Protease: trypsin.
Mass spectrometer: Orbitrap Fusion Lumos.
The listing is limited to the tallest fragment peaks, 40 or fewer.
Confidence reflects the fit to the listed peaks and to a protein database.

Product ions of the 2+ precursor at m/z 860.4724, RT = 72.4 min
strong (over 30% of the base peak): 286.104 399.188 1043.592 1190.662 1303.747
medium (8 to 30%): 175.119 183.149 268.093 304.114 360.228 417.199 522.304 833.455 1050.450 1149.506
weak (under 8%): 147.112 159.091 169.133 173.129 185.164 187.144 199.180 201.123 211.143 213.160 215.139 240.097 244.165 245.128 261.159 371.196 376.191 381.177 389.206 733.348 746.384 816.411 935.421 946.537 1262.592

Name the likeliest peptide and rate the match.
  N[Deamidated]STIIFPLPVDFLSR | 98%

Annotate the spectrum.
y1 = 175.119 | y4 = 522.304 | y7 = 833.455 | y8 = 946.537 | y9 = 1043.592 | y10 = 1190.662 | y11 = 1303.747 | b3 = 304.114 | b4 = 417.199 | y2-NH3 = 245.128 | b3-H2O = 286.104 | b4-H2O = 399.188 | a4 = 389.206 | internal-LS-CO = 173.129 | internal-PL-CO = 183.149 | internal-TI-CO = 187.144 | internal-LS = 201.123 | internal-PL = 211.143 | internal-TI = 215.139 | internal-IF = 261.159

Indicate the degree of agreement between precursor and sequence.
Expected m/z 860.4694; deviation +3.4 ppm.

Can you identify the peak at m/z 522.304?
The peak at m/z 522.304 is y4: the last 4 residues (FLSR), charge 1+.

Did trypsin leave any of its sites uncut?
The peptide contains none.